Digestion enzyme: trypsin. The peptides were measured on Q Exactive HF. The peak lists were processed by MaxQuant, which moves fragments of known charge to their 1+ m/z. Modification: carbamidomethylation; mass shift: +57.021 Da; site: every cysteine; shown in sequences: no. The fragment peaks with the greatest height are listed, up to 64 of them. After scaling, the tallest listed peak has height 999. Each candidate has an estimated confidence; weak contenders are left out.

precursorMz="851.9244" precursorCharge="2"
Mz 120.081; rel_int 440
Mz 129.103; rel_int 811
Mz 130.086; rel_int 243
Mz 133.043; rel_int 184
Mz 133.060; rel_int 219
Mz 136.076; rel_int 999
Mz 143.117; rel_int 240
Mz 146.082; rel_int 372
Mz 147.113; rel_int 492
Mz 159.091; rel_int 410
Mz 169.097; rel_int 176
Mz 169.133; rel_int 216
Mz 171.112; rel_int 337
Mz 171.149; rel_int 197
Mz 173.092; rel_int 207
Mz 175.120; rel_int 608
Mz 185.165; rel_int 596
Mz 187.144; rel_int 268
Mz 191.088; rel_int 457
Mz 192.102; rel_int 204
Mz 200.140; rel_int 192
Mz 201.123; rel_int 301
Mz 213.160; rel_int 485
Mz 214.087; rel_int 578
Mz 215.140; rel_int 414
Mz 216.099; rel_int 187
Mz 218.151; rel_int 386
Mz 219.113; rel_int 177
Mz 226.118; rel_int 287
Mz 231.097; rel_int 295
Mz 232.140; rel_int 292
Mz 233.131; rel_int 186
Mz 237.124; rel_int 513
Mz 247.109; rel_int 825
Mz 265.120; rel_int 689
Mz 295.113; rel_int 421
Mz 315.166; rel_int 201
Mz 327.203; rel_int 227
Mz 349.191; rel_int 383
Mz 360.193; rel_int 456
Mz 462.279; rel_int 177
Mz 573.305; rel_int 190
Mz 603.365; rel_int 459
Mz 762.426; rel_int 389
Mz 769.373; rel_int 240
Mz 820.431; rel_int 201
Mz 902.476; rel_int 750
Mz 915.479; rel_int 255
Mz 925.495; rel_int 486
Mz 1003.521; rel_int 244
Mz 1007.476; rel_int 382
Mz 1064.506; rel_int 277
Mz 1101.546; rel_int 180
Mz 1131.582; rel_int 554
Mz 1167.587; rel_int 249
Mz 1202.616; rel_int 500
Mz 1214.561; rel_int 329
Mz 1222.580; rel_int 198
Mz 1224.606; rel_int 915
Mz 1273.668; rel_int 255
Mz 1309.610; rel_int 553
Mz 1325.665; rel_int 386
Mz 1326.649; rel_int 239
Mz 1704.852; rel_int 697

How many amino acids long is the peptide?
The peptide is 16 residues long.

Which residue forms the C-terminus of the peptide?
Lysine, symbol K.

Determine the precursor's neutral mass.
The expression (m/z − 1.00728) × 2 evaluates to 1701.834 Da.

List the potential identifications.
{"YTLTGGGQYTAQIMAK": "99%"}

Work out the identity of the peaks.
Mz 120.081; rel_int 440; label unknown
Mz 129.103; rel_int 811; label y1-H2O
Mz 130.086; rel_int 243; label y1-NH3
Mz 133.043; rel_int 184; label unknown
Mz 133.060; rel_int 219; label unknown
Mz 136.076; rel_int 999; label imm Y
Mz 143.117; rel_int 240; label unknown
Mz 146.082; rel_int 372; label unknown
Mz 147.113; rel_int 492; label y1
Mz 159.091; rel_int 410; label unknown
Mz 169.097; rel_int 176; label unknown
Mz 169.133; rel_int 216; label unknown
Mz 171.112; rel_int 337; label unknown
Mz 171.149; rel_int 197; label unknown
Mz 173.092; rel_int 207; label unknown
Mz 175.120; rel_int 608; label unknown
Mz 185.165; rel_int 596; label unknown
Mz 187.144; rel_int 268; label unknown
Mz 191.088; rel_int 457; label unknown
Mz 192.102; rel_int 204; label unknown
Mz 200.140; rel_int 192; label y2-H2O
Mz 201.123; rel_int 301; label y2-NH3
Mz 213.160; rel_int 485; label unknown
Mz 214.087; rel_int 578; label unknown
Mz 215.140; rel_int 414; label unknown
Mz 216.099; rel_int 187; label internal-TGG
Mz 218.151; rel_int 386; label y2
Mz 219.113; rel_int 177; label unknown
Mz 226.118; rel_int 287; label unknown
Mz 231.097; rel_int 295; label unknown
Mz 232.140; rel_int 292; label unknown
Mz 233.131; rel_int 186; label unknown
Mz 237.124; rel_int 513; label a2
Mz 247.109; rel_int 825; label b2-H2O
Mz 265.120; rel_int 689; label b2
Mz 295.113; rel_int 421; label unknown
Mz 315.166; rel_int 201; label unknown
Mz 327.203; rel_int 227; label unknown
Mz 349.191; rel_int 383; label y3
Mz 360.193; rel_int 456; label b3-H2O
Mz 462.279; rel_int 177; label y4
Mz 573.305; rel_int 190; label y5-NH3
Mz 603.365; rel_int 459; label unknown
Mz 762.426; rel_int 389; label y7
Mz 769.373; rel_int 240; label unknown
Mz 820.431; rel_int 201; label unknown
Mz 902.476; rel_int 750; label unknown
Mz 915.479; rel_int 255; label unknown
Mz 925.495; rel_int 486; label y8
Mz 1003.521; rel_int 244; label unknown
Mz 1007.476; rel_int 382; label unknown
Mz 1064.506; rel_int 277; label unknown
Mz 1101.546; rel_int 180; label unknown
Mz 1131.582; rel_int 554; label unknown
Mz 1167.587; rel_int 249; label y11
Mz 1202.616; rel_int 500; label unknown
Mz 1214.561; rel_int 329; label unknown
Mz 1222.580; rel_int 198; label unknown
Mz 1224.606; rel_int 915; label y12
Mz 1273.668; rel_int 255; label unknown
Mz 1309.610; rel_int 553; label unknown
Mz 1325.665; rel_int 386; label y13
Mz 1326.649; rel_int 239; label unknown
Mz 1704.852; rel_int 697; label unknown

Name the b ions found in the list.
b2.

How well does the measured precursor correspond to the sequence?
The error is -3.1 ppm, given a calculated m/z of 851.9271.

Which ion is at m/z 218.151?
m/z 218.151 corresponds to y2, i.e. the last 2 residues (AK), charge 1+.